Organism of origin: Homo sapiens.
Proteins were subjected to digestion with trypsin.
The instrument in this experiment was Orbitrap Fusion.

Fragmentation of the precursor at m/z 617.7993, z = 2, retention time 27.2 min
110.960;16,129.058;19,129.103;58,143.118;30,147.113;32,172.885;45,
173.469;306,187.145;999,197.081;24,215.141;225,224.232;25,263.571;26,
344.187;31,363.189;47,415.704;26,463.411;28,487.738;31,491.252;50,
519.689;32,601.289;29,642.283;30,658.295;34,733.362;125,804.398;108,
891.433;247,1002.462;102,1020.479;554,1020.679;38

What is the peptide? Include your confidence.
TIESANQQTDK
ID confidence: almost certain

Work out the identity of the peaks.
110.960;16 [?],129.058;19 [?],129.103;58 [y1-H2O],143.118;30 [?],147.113;32 [y1],172.885;45 [?],
173.469;306 [?],187.145;999 [a2],197.081;24 [?],215.141;225 [b2],224.232;25 [?],263.571;26 [?],
344.187;31 [b3],363.189;47 [y3],415.704;26 [?],463.411;28 [?],487.738;31 [?],491.252;50 [y4],
519.689;32 [?],601.289;29 [y5-H2O],642.283;30 [?],658.295;34 [?],733.362;125 [y6],804.398;108 [y7],
891.433;247 [y8],1002.462;102 [y9-H2O],1020.479;554 [y9],1020.679;38 [?]